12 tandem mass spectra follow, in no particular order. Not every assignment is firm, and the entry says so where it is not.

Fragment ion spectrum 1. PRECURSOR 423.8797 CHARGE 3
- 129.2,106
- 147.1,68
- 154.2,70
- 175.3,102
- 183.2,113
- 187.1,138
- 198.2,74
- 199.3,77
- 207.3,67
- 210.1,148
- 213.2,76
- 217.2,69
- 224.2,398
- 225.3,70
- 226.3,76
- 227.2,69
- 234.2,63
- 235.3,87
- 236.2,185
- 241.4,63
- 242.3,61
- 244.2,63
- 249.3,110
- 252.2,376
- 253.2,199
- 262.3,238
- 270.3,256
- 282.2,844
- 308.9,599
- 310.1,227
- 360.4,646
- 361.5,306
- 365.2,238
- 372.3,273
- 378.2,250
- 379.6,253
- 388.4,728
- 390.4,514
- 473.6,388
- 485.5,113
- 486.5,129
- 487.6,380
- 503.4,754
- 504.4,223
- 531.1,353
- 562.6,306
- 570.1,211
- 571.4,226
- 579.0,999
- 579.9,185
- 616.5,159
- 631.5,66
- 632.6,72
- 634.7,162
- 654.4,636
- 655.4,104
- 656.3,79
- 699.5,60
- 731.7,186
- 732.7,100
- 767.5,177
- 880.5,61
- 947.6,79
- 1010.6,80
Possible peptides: no reliable match

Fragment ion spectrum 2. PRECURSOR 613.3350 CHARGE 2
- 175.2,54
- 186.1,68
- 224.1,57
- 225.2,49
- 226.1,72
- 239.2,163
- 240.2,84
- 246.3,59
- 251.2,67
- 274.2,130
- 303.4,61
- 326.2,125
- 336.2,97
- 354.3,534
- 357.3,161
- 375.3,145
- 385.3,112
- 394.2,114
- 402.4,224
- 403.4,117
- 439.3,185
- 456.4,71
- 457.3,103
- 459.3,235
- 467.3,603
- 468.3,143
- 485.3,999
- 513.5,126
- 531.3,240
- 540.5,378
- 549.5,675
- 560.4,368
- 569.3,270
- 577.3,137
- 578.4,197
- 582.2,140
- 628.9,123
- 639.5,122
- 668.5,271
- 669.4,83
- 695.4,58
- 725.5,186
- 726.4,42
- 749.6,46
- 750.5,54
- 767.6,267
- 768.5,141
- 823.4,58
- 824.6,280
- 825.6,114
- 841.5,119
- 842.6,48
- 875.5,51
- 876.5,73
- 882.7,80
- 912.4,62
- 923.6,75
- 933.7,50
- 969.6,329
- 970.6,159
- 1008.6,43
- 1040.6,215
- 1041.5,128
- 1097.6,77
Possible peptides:
#1 [+57.0215]-KASDVHEVRK	60%
#2 K[+57.0215]ASDVHEVRK	10%
These differ only in where the modification sits.
Explained peaks (first sequence):
y2 303.4
y3 402.4
y5 668.5
y6 767.6
y7 882.7
y8 969.6
y8++ 485.3
y9 1040.6
b1 186.1
b4 459.3
b6 695.4
b7 824.6
b8 923.6
b9++ 540.5
y3-NH3 385.3
y4-H2O 513.5
y6-H2O 749.6
y6-NH3 750.5
b2-H2O 239.2
b3-H2O 326.2
y5 isotope 669.4
y6 isotope 768.5
b7 isotope 825.6
y8 isotope 970.6
y9 isotope 1041.5

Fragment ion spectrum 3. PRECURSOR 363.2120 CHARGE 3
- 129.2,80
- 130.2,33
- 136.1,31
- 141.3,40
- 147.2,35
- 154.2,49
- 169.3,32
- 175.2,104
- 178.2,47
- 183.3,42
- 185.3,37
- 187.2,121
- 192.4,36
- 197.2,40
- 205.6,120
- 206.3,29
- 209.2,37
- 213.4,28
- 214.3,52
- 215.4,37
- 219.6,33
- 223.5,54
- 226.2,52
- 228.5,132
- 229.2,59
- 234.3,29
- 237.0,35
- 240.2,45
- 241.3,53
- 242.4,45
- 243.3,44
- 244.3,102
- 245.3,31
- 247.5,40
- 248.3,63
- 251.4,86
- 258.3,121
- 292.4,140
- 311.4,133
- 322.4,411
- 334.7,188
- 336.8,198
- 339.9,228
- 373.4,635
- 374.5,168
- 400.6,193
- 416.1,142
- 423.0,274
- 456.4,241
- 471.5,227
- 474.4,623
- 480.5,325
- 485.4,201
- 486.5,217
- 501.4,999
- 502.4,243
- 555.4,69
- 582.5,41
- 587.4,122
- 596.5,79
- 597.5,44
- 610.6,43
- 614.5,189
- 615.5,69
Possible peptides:
#1 RTS[+27.9949]TLTRPK	50%
#2 [+27.9949]-RTSTLTRPK	35%
These differ only in where the modification sits.
Species: Homo sapiens
Explained peaks (first sequence):
y1 147.2
y2 244.3
y4 501.4
y4++ 251.4
y5 614.5
y7++ 416.1
b2 258.3
b3 373.4
b3++ 187.2
b4 474.4
b5 587.4
b7++ 423.0
b8++ 471.5
y2-H2O 226.2
b2-H2O 240.2
b2-NH3 241.3
a1 or y1-H2O 129.2
b3 isotope 374.5
y4 isotope 502.4
y5 isotope 615.5

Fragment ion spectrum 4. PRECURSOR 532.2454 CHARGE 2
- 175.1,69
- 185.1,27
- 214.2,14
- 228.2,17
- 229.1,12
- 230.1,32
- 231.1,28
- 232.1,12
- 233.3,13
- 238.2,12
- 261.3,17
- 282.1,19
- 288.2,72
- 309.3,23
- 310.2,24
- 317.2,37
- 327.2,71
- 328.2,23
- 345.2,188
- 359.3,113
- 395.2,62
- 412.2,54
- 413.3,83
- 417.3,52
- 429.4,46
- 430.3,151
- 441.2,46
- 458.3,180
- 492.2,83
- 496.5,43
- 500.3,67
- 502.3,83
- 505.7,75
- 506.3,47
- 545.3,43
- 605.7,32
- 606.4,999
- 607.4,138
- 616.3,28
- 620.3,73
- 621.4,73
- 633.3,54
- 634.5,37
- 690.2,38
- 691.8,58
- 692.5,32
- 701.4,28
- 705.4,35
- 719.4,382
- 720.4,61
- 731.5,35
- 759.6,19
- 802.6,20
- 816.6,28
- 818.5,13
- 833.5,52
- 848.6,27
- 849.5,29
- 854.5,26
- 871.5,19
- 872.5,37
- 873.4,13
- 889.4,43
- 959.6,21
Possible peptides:
#1 DN[+0.9840]NLSC[+57.0215]ALR	90%
PTMs: deamidation on N2 and carbamidomethylation on C6
Monoisotopic mass: 1062.4764 Da
Precursor mass error: -0.2 ppm
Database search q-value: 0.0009
Species: Homo sapiens
Explained peaks:
y1 175.1
y2 288.2
y3 359.3
y5 606.4
y6 719.4
y7 833.5
y7++ 417.3
b2 231.1
b3 345.2
b4 458.3
b5 545.3
b6 705.4
b8 889.4
y4-NH3 502.3
y6-H2O 701.4
b3-H2O 327.2
b4-NH3 441.2
b8-NH3 872.5
a3 317.2
a4 430.3
y5 isotope 607.4
y6 isotope 720.4
b8-NH3 isotope 873.4

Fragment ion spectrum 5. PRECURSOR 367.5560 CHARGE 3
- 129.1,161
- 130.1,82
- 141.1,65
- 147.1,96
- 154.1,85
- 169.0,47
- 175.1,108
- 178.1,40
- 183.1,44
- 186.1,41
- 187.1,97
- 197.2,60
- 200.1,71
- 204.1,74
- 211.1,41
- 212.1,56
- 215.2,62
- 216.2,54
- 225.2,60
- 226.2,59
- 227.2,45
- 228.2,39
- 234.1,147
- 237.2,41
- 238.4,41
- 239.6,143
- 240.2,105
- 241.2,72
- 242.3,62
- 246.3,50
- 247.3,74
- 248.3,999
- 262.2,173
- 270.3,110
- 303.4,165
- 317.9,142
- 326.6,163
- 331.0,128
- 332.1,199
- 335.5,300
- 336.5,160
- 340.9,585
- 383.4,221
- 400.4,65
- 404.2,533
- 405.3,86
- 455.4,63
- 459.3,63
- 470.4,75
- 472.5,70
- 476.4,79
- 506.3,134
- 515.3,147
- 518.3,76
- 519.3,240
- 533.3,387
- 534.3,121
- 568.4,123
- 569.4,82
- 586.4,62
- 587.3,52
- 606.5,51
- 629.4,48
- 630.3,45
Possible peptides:
#1 RIIK[+57.0215]ETQR	45%
#2 [+57.0215]-RIIKETQR	25%
These differ only in where the modification sits.
Explained peaks (first sequence):
y1 175.1
y2 303.4
y3 404.2
y4 533.3
b2 270.3
b3 383.4
b4 568.4
y4-H2O 515.3
a1 129.1
y3 isotope 405.3
y4 isotope 534.3

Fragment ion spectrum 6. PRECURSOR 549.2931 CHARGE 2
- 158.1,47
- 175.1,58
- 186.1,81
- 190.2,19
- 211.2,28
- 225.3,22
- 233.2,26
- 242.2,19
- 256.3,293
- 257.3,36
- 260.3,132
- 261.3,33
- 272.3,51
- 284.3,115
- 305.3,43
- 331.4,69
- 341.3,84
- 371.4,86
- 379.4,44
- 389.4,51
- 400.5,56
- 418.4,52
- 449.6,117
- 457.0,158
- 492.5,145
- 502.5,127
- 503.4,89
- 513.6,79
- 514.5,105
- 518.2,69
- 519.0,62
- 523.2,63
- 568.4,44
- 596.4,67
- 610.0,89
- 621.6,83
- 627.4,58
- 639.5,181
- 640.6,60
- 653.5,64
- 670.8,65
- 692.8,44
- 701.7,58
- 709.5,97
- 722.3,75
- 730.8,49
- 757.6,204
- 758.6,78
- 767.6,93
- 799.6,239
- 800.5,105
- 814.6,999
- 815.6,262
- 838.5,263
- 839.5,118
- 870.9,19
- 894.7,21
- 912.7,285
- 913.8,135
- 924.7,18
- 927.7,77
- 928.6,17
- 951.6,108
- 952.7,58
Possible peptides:
#1 [+57.0215]-GALC[+57.0215]HLELK	85%
PTMs: carbamidomethylation on the N-terminus and carbamidomethylation on C4
Monoisotopic mass: 1096.5699 Da
Precursor mass error: +1.6 ppm
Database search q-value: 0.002
Species: Homo sapiens
Explained peaks:
y2 260.3
y3 389.4
y4 502.5
y5 639.5
y6 799.6
y6++ 400.5
y7 912.7
y7++ 457.0
y8++ 492.5
b2 186.1
b5 596.4
b6 709.5
b7 838.5
b8 951.6
y3-H2O 371.4
y7-H2O 894.7
y5 isotope 640.6
y6 isotope 800.5
b7 isotope 839.5
y7 isotope 913.8
b8 isotope 952.7

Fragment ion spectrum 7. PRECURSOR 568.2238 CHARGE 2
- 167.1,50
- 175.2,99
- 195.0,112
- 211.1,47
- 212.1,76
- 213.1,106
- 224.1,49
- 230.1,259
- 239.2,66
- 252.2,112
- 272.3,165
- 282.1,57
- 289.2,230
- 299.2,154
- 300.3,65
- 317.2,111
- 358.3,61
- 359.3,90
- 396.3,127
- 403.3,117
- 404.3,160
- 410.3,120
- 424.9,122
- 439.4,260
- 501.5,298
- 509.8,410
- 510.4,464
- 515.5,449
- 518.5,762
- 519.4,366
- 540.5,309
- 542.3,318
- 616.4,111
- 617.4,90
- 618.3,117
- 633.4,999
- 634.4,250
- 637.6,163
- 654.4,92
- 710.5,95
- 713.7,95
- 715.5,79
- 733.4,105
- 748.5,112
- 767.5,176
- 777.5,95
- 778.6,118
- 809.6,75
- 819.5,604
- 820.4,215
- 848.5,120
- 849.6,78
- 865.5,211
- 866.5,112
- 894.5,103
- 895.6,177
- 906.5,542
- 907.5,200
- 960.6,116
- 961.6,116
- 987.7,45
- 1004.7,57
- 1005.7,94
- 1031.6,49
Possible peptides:
#1 NDSWDN[+0.9840]NNR	65%
#2 NDSWDNN[+0.9840]NR	30%
#3 NDSWDNNN[+0.9840]R	5%
These differ only in where the modification sits.
Species: Homo sapiens
Explained peaks (first sequence):
y1 175.2
y3 403.3
y4 518.5
y5 633.4
y6 819.5
y6++ 410.3
y7 906.5
b2 230.1
b3 317.2
b5 618.3
b6 733.4
b2-H2O 212.1
b2-NH3 213.1
b3-H2O 299.2
y2 or a3 289.2
y5 isotope 634.4
y6 isotope 820.4
y7 isotope 907.5

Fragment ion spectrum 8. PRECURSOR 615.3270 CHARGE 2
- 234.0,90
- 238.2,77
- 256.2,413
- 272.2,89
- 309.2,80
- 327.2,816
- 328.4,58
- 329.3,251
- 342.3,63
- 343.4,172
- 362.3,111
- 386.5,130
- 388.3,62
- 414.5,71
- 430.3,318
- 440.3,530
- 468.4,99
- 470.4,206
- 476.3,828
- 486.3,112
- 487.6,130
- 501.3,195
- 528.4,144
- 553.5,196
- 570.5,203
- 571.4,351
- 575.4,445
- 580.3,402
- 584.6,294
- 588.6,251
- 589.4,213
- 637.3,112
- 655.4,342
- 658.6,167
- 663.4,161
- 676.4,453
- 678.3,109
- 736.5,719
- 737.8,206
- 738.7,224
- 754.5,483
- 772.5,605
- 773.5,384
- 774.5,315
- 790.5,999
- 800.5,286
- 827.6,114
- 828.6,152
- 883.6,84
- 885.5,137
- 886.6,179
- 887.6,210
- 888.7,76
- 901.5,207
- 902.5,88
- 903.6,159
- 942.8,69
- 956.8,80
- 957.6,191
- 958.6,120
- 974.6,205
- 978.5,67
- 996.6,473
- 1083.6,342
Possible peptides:
#1 [+27.9949]-VQALNTVNQSK	90%
PTMs: formylation on the N-terminus
Monoisotopic mass: 1228.6412 Da
Precursor mass error: -1.4 ppm
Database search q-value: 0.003
Species: Homo sapiens
Explained peaks:
y3 362.3
y4 476.3
y5 575.4
y6 676.4
y7 790.5
y8 903.6
y9 974.6
b2 256.2
b3 327.2
b4 440.3
b6 655.4
b7 754.5
b9 996.6
b10 1083.6
y8-H2O 885.5
y9-H2O 956.8
b2-H2O 238.2
b3-H2O 309.2
b6-H2O 637.3
b7-H2O 736.5
b9-H2O 978.5

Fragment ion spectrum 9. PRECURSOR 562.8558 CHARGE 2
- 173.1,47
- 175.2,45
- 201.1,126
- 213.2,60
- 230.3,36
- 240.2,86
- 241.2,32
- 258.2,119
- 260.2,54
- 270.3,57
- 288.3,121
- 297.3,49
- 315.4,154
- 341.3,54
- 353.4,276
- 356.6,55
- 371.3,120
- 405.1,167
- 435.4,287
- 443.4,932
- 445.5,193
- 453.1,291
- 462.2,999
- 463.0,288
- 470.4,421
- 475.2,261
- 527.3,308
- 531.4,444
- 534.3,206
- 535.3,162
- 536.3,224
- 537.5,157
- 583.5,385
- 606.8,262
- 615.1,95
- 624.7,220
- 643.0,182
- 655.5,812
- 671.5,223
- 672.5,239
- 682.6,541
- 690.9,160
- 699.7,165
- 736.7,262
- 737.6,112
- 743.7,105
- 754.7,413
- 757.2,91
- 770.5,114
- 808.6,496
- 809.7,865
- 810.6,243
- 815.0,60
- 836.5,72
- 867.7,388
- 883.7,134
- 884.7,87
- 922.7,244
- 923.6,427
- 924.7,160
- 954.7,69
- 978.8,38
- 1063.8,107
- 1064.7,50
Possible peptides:
#1 [+57.0215]-LSLVLVPAQK	70%
Explained peaks:
y4 443.4
y6 655.5
y7 754.7
y8 867.7
y9 954.7
b2 258.2
b3 371.3
b4 470.4
b5 583.5
b6 682.6
b9 978.8
b2-H2O 240.2
b3-H2O 353.4
a2 230.3

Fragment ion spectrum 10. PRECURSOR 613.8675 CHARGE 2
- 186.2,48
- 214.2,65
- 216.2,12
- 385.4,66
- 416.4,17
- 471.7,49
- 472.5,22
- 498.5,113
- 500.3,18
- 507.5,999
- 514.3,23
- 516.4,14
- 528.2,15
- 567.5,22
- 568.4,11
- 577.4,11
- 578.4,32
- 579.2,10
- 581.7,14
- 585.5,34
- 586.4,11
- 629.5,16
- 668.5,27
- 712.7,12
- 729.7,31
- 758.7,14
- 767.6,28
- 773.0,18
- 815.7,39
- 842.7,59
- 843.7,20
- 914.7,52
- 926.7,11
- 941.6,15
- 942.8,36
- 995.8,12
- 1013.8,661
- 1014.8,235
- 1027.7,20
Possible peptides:
#1 [+57.0215]-GVPTGFILPIR	30%
Explained peaks:
y3 385.4
y4 498.5
y7 815.7
y9 1013.8
y9++ 507.5
b2 214.2
b7 729.7
b8 842.7
y9-H2O 995.8
a2 186.2
b8 isotope 843.7
y9 isotope 1014.8

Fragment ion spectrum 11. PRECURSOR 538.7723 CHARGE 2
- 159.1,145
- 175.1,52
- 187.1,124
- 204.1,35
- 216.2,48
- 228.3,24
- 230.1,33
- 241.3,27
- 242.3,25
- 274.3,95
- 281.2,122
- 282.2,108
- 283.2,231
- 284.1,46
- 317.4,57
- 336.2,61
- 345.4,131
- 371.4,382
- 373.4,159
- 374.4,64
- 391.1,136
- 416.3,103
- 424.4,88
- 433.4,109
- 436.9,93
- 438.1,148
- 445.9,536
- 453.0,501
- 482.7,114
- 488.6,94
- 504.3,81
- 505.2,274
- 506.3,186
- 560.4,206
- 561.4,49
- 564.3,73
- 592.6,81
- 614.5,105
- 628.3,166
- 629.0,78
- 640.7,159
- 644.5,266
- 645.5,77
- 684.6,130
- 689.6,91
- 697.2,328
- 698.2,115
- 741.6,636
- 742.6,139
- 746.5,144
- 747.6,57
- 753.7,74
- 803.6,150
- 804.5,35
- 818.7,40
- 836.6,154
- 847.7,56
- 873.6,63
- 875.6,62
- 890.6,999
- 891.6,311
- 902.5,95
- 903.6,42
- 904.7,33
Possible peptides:
#1 GDYPLE[+57.0215]AVR	70%
Explained peaks:
y1 175.1
y2 274.3
y3 345.4
y5 644.5
y6 741.6
y6++ 371.4
y7++ 453.0
b3 336.2
b4 433.4
b7 803.6
b8 902.5
y5 isotope 645.5
y6 isotope 742.6
b7 isotope 804.5
b8 isotope 903.6

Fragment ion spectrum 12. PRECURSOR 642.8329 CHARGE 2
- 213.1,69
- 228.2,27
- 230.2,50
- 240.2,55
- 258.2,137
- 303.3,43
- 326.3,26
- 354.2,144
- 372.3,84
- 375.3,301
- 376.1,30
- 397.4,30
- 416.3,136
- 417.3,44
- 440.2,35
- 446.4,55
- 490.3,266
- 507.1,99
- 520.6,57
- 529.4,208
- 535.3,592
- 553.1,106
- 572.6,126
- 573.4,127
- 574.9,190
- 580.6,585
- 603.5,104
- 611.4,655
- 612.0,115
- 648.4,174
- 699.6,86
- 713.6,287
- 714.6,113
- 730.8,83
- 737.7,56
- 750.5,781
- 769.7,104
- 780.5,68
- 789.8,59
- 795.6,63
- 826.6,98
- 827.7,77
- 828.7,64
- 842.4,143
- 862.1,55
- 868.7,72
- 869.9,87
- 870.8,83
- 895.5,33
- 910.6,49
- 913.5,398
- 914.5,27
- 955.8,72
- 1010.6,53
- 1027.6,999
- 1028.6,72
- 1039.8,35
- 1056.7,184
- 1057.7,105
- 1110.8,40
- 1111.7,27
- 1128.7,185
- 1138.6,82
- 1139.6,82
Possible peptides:
#1 [+57.0215]-VTNYIFDSLR	90%
PTMs: carbamidomethylation on the N-terminus
Monoisotopic mass: 1283.6510 Da
Precursor mass error: +0.2 ppm
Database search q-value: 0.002
Species: Homo sapiens
Explained peaks:
y3 375.3
y4 490.3
y6 750.5
y7 913.5
y8 1027.6
y9 1128.7
b2 258.2
b3 372.3
b4 535.3
b5 648.4
b6 795.6
b7 910.6
y7-H2O 895.5
y8-NH3 1010.6
b2-H2O 240.2
b3-H2O 354.2
a2 230.2
y7 isotope 914.5
y8 isotope 1028.6

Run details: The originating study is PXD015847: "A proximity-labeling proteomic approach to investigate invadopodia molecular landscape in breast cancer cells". The sample derives from Homo sapiens. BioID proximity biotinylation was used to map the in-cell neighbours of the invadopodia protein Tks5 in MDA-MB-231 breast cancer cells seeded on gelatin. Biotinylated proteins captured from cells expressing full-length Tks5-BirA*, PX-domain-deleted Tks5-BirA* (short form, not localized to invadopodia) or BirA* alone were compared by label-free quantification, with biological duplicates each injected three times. The protease used was trypsin. Acquisition was done on LTQ Orbitrap Velos. Expect fragment mass errors of up to 0.5 m/z.